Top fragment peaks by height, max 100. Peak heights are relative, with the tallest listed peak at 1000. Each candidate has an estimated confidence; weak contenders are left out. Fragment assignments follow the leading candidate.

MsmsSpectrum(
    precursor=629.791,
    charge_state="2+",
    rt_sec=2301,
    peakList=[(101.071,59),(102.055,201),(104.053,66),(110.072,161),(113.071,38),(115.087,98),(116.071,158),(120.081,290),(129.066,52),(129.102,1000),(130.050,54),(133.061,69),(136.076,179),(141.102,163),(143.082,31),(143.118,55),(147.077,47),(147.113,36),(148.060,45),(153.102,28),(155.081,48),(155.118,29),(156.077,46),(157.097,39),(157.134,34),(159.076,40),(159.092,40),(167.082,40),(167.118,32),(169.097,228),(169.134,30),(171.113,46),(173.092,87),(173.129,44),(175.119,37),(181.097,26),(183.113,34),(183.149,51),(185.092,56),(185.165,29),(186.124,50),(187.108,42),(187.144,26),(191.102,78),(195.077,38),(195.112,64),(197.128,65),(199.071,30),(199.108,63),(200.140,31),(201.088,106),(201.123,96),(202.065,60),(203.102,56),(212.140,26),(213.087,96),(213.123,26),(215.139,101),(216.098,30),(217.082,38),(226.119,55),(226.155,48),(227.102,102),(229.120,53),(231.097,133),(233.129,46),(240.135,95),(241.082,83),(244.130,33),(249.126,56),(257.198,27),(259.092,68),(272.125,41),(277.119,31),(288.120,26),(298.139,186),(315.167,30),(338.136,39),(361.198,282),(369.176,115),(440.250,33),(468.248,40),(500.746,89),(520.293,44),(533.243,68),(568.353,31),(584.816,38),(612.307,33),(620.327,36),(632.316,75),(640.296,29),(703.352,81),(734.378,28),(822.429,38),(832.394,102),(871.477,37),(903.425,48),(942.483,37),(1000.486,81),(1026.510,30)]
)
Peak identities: 175.12 [y1 +R]; 361.20 [y2 +W]; 533.24 [y4 +GD]; 632.32 [y5 +V]; 703.35 [y6 +A]; 832.39 [y7 +E]; 903.43 [y8 +A]; 1000.49 [y9 +P]; 500.75 [y9 2+]; 259.09 [b2 +EE]; 241.08 [b2-H2O]; 338.14 [b3-H2O]; 102.06 [a1]; 231.10 [a2]; 159.09 [Imm-W]
Best hit: EEPAEAVGDWR (99%)
PTMs: none | Formula: C54H79N15O20 | Matched intensity: 19% | Protein match: Troponin I (B9VJM2) | Location: 145-155 | Observed mass: 1257.567 Da | Residues whose order the peaks leave open: G8-D9

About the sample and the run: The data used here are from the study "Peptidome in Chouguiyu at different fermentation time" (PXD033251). Taxon: Siniperca chuatsi. Conditions of this sample: material: fermented fish (Chouguiyu); treatment: spontaneous fermentation; time: 8 days fermentation; extract: peptide extract (0.01 M HCl, ethanol deproteinised). The peptides were measured without protease digestion. The spectra come from Q Exactive HF, and fragmentation was by HCD.